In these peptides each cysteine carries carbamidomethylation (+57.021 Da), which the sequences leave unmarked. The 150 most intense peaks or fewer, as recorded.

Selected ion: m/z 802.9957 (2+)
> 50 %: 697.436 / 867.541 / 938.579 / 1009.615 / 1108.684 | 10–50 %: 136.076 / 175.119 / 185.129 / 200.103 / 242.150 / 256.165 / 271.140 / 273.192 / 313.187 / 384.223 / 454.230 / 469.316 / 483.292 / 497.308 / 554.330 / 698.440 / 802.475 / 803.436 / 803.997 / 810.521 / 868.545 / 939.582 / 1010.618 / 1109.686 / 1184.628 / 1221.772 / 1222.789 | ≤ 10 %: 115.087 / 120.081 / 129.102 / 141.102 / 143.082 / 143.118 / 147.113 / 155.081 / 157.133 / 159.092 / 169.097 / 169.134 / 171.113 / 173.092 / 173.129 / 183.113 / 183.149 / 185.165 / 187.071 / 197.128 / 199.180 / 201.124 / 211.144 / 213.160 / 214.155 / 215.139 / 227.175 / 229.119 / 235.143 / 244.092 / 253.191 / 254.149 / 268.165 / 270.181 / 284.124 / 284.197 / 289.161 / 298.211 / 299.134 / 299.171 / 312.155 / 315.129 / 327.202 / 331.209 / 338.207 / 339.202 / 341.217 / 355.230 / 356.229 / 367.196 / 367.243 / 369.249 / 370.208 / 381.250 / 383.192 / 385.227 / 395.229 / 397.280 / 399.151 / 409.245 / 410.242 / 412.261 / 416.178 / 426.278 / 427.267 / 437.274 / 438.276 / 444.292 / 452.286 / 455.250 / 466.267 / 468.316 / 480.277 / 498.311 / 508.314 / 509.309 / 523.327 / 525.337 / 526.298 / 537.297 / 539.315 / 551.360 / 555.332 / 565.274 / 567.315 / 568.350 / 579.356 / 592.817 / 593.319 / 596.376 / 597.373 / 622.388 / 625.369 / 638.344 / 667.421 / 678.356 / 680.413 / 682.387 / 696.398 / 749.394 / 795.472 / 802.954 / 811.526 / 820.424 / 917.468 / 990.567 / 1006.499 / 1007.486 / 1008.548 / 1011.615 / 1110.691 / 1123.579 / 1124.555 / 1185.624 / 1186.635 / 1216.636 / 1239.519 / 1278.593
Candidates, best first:
- LAAQIVAAGIPGVIGVR, probability 0.99
PTMs: none; Monoisotopic mass: 1603.9774 Da; Error: -0.3 ppm; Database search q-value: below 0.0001; From protein: Acetylornithine aminotransferase (argD, Q0RFA9); Protein's organism: Frankia alni; Measured neutral mass: 1603.977 Da; Residues the ladder does not order: L1-A2, P11-V13, G15-V16
Explained peaks: internal-AA-CO (115.087), internal-AA (143.082), internal-VA-CO (143.118), internal-PG (155.081), a2 (157.133), internal-VA (171.113), y1 (175.119), internal-IP-CO (183.149), b2 (185.129), internal-IV-CO (185.165), internal-AQ (200.103), internal-IP (211.144), internal-IV (213.160), internal-QI-CO (214.155), internal-QI (242.150), internal-PGV (254.149), b3 (256.165), internal-GIP (268.165), internal-GVI (270.181), internal-AAQ (271.140), internal-IVA (284.197), internal-VAAG (299.171), internal-AQI (313.187), internal-GVIG (327.202), y3 (331.209), internal-AGIP (339.202), internal-QIV (341.217), a4 (356.229), b4-NH3 (367.196), internal-VIGV (369.249), b4 (384.223), b4 M+1 (385.227), y4-NH3 (427.267), y4 (444.292), a5 (469.316), b5-NH3 (480.277), b5 (497.308), b5 M+1 (498.311), internal-PGVIGV (523.327), b6-NH3 (579.356), b6 (596.376), y7-NH3 (680.413), y7 (697.436), y7 M+1 (698.440), b9 (795.472), y8 (810.521), y8 M+1 (811.526), y9 (867.541), y9 M+1 (868.545), y10 (938.579), y10 M+1 (939.582), y11 (1009.615), y11 M+1 (1010.618), y11 M+2 (1011.615), y12 (1108.684), y12 M+1 (1109.686), y12 M+2 (1110.691), y13 (1221.772)

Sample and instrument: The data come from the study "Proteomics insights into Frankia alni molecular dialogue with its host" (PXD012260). The sample under study is from Frankia alni ACN14a. Proteomic profiling of the nitrogen-fixing actinobacterium Frankia alni ACN14a to define proteins involved in its molecular dialogue with its actinorhizal plant host. Sample conditions: strain: ACN14a. The proteins had been digested by trypsin. Run on Q Exactive.